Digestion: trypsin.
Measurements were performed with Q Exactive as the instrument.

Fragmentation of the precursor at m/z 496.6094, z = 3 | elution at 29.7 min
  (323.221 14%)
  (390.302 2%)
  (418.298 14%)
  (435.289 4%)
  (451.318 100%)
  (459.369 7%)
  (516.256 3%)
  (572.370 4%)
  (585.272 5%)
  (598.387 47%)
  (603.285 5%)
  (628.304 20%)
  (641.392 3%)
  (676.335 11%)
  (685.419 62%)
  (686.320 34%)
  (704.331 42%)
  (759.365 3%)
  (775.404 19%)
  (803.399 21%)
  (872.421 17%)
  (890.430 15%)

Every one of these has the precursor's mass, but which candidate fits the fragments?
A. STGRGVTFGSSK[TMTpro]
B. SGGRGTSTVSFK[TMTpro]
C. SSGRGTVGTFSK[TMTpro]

Answer: B
Matched b and y ions per candidate: 1 for A, 8 for B and 3 for C.

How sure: secure
Assignments:
| m/z | ion |
|---|---|
| 451.32 | y1 |
| 685.42 | y3 |
| 598.39 | y2 |
| 704.33 | b8 |
| 686.32 | b8-H2O |
| 803.40 | b9 |
| 775.40 | a9 |
| 872.42 | b10-H2O |
| 890.43 | b10 |
| 676.34 | a8 |
| 603.29 | b7 |
| 585.27 | b7-H2O |
| 516.26 | b6 |